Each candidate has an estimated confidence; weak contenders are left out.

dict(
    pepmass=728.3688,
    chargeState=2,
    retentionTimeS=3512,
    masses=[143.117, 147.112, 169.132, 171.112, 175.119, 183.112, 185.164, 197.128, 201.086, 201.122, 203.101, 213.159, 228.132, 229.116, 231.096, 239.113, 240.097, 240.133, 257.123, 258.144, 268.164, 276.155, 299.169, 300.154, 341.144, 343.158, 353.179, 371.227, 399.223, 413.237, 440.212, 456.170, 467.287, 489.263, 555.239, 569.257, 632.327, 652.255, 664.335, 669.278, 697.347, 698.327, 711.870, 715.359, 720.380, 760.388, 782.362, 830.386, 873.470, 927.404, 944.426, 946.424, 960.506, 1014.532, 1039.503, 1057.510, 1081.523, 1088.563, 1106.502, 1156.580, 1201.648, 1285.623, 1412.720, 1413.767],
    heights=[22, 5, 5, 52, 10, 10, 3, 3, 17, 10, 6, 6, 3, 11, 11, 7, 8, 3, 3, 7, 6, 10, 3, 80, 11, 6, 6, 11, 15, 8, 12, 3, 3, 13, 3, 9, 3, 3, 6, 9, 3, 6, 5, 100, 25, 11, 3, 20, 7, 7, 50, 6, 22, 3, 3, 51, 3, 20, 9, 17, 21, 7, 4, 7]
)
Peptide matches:
1) VAEVLNDPENVEK (0.99)
Error: -1.5 ppm; Intensity explained: 70%; Bonds covered: 9 of 12; Order not fixed by the main ion series: V1-A2, P8-E9, N10-V11
Peak labels: y(6) = 715.359, b(3) = 300.154, b(2) = 171.112, y(9) = 1057.510, y(8) = 944.426, a(2) = 143.117, y(7) = 830.386, AE internal = 201.086, y(10) = 1156.580, b(4) = 399.223, y(4) = 489.263, LNDP internal = 440.212, a(4) = 371.227, PEN internal = 341.144, EV internal = 229.116, EV-CO internal = 201.122, y(2) = 276.155, PENVE internal = 569.257, AEVL internal = 413.237, y(11) = 1285.623, y(8)-NH3 = 927.404, y(2)-H2O = 258.144, LND internal = 343.158, y(6)-NH3 = 698.327, VL internal = 213.159, y(1) = 147.112, VL-CO internal = 185.164, y(9)-H2O = 1039.503, y(6)-H2O = 697.347, LN internal = 228.132, NDPE internal = 456.170

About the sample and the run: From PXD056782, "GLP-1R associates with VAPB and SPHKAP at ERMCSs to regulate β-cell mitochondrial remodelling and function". The sample originates from Rattus norvegicus. The sample was digested using trypsin. Mass spectrometer Q Exactive, fragmentation HCD.